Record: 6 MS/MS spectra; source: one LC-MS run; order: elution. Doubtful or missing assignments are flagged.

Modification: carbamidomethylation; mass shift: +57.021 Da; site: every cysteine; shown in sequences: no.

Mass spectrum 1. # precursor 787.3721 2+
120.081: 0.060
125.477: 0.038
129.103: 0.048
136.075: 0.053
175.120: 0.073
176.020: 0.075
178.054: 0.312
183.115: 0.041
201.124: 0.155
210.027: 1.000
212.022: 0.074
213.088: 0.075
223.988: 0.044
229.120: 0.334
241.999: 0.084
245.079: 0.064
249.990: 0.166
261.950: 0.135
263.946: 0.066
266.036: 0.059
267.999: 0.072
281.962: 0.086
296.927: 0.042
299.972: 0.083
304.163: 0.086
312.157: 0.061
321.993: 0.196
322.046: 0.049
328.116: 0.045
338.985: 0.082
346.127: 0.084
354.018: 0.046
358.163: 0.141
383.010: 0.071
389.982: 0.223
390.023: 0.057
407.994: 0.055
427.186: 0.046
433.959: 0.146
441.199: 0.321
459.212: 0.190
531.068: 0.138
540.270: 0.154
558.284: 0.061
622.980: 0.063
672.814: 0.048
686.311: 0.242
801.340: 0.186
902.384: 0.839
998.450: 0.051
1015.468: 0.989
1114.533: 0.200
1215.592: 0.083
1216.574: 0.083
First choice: LDETVITDNMHER selected as M+1
Conf.: confident, 99%
Calculated monoisotopic mass: 1571.7250 Da; Observed mass: 1572.730 Da (M+1 peak)
Assignments: y8 (1015.468); y7 (902.384); b2 (229.120); b4-H2O (441.199); y5 (686.311); y9 (1114.533); b4 (459.212); y6 (801.340); a2 (201.124); b5-H2O (540.270); b3 (358.163); y2 (304.163); internal-DET (346.127); y10 (1215.592); y1 (175.120); internal-DE (245.079); b5 (558.284); y8-NH3 (998.450); y11^2+ (672.814); internal-DET-H2O (328.116)

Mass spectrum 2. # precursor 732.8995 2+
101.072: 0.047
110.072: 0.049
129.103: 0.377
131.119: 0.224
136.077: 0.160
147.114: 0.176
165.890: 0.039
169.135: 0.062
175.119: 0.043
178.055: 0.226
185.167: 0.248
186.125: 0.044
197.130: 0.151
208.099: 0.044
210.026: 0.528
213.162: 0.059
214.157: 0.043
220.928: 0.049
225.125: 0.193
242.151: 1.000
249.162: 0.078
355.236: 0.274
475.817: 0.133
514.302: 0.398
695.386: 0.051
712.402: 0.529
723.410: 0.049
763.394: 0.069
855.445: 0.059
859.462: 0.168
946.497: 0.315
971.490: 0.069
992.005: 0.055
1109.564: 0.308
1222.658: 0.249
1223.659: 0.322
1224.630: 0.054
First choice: IQLYSFPTPNGVK selected as M+1
Conf.: confident, 99%
Calculated monoisotopic mass: 1462.7820 Da; Observed mass: 1463.784 Da (M+1 peak)
Assignments: b2 (242.151); y7 (712.402); y5 (514.302); y1-H2O (129.103); y11 13C (1223.659); y9 (946.497); y10 (1109.564); b3 (355.236); y11 (1222.658); b2-NH3 (225.125); y1 (147.114); y8 (859.462); imm(Y) (136.077); y7-NH3 (695.386); parent-H2O^2+ (723.410); imm(Q) (101.072); a2 (214.157)

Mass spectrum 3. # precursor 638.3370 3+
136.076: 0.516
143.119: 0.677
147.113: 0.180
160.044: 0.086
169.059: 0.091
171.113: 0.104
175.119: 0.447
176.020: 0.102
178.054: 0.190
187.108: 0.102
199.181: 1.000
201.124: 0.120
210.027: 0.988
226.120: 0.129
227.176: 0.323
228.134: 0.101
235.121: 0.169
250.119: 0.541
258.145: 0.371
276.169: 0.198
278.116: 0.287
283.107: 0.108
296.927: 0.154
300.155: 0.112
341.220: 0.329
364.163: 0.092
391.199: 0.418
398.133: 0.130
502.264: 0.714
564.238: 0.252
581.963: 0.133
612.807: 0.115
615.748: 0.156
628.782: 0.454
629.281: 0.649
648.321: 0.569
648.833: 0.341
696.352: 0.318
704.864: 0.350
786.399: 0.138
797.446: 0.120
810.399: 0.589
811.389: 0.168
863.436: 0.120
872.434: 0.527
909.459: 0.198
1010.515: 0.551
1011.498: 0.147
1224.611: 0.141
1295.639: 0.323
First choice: LLNYLADVTVNGHPETR selected as M+1
Conf.: confident, 99%
Calculated monoisotopic mass: 1910.9850 Da; Observed mass: 1911.989 Da (M+1 peak)
Assignments: a2 (199.181); y4 (502.264); y7 (810.399); y12^2+ (648.321); y9 (1010.515); internal-NY-CO (250.119); imm(Y) (136.076); y1 (175.119); internal-LNY (391.199); y13^2+ (704.864); b3 (341.220); b2 (227.176); y12 (1295.639); y6 (696.352); internal-NY (278.116); y2 (276.169); y8 (909.459); internal-HP (235.121); y11 (1224.611); y14^2+ (786.399); internal-VT (201.124); y11^2+ (612.807); internal-LAD (300.155); internal-LN (228.134); internal-HPE (364.163)

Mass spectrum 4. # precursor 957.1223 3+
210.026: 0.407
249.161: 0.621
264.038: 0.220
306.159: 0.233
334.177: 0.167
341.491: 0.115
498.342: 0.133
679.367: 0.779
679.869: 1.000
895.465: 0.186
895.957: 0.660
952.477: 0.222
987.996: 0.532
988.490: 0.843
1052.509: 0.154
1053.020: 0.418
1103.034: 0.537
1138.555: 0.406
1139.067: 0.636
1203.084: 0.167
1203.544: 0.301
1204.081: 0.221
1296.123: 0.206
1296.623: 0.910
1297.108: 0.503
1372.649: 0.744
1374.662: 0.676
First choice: LYGEEATEANGPYDPARDSTTMPLIR selected as M+2
Conf.: probable, 90%
Calculated monoisotopic mass: 2866.3443 Da; Observed mass: 2868.345 Da (M+2 peak)
Assignments: y12^2+ 13C (679.869); y24^2+ 13C (1296.623); y18^2+ 13C (988.490); y12^2+ (679.367); a2 (249.161); y20^2+ (1103.034); y18^2+ (987.996); y19^2+ 13C (1053.020); y21^2+ (1138.555); y17^2+ (952.477); y24^2+ (1296.123); y16^2+ (895.465); b3 (334.177); y22^2+ (1203.084); y19^2+ (1052.509); y4 (498.342)

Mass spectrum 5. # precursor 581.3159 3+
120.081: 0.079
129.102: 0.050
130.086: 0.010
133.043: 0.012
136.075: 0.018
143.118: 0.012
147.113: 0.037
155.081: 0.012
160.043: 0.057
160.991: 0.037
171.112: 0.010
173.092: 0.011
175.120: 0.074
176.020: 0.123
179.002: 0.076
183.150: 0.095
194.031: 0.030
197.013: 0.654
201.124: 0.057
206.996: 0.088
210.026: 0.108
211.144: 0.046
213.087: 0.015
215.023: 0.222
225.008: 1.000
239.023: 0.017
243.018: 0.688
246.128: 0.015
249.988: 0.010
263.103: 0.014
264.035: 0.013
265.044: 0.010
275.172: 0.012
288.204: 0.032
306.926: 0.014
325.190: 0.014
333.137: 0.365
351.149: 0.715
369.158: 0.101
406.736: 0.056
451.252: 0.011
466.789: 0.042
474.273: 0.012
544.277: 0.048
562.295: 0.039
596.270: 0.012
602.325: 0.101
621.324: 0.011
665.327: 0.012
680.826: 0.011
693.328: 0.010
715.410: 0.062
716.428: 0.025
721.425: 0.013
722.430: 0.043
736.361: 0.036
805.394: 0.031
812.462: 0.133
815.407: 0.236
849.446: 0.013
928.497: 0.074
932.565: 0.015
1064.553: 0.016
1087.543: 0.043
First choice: ALRDFPDLPLNEAIR selected as M+2
Conf.: likely, 65%
Observed mass: 1740.926 Da (M+2 peak)
Assignments: b7 (815.407); y7 (812.462); y5 (602.325); imm(F) (120.081); b8 (928.497); y1 (175.120); y6 (715.410); y7^2+ (406.736); y2 (288.204)

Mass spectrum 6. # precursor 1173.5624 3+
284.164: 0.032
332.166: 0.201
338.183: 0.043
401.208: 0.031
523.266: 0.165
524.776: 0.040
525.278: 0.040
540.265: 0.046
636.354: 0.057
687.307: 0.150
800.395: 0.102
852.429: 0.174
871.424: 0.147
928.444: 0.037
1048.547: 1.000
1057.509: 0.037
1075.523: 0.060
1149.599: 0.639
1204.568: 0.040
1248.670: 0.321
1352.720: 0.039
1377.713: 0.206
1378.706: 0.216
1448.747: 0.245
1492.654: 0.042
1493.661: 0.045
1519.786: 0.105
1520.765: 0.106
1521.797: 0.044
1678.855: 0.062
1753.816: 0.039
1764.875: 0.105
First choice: AIM[+15.9949]PEELAGFEQCFLSGTAAEVTPVSEIGQYR selected as M+2
Conf.: confident, 99%
Calculated monoisotopic mass: 3515.6589 Da; Observed mass: 3517.665 Da (M+2 peak)
Assignments: y9 (1048.547); y10 (1149.599); y11 (1248.670); y13 (1448.747); y12 13C (1378.706); y12 (1377.713); b3 (332.166); y7 (852.429); y4 (523.266); b6 (687.307); b8 (871.424); y14 (1519.786); y17 (1764.875); b7 (800.395); b10 (1075.523); y5 (636.354); b13 13C (1493.661); y2 (338.183); b13 (1492.654); y9^2+ 13C (525.278); b11 (1204.568); y9^2+ (524.776); b9 (928.444); b10-H2O (1057.509); internal-PVS (284.164); internal-AEVT (401.208)

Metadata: Digestion was done with trypsin. Instrument for these spectra: Q Exactive.